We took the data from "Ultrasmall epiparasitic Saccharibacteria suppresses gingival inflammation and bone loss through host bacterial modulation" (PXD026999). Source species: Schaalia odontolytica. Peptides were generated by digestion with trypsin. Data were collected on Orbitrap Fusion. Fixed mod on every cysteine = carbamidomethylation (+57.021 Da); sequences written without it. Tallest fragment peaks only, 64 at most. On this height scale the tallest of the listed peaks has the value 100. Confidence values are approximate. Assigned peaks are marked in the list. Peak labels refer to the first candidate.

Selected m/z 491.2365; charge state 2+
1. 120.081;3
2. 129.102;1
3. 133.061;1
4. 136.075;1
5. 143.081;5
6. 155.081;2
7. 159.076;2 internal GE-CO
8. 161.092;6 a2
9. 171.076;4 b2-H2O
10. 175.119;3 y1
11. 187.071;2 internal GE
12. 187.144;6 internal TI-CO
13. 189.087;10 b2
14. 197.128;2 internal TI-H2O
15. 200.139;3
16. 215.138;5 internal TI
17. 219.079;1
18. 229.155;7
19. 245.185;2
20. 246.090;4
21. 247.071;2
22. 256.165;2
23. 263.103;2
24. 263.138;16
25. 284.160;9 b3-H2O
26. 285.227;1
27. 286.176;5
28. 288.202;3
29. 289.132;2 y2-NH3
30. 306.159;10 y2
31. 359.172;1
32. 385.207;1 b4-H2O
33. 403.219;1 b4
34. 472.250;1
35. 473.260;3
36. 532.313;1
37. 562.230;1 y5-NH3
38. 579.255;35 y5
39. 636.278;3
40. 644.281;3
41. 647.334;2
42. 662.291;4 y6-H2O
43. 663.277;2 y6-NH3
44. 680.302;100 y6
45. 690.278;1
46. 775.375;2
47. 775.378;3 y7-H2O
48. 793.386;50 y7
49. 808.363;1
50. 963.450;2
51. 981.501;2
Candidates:
- STITSGEMR [99%]
Molecular formula: C38H68N12O16S
Error: -1.3 ppm
Protein: Large ribosomal subunit protein bL31 (rpmE, A0A6N2T6F2)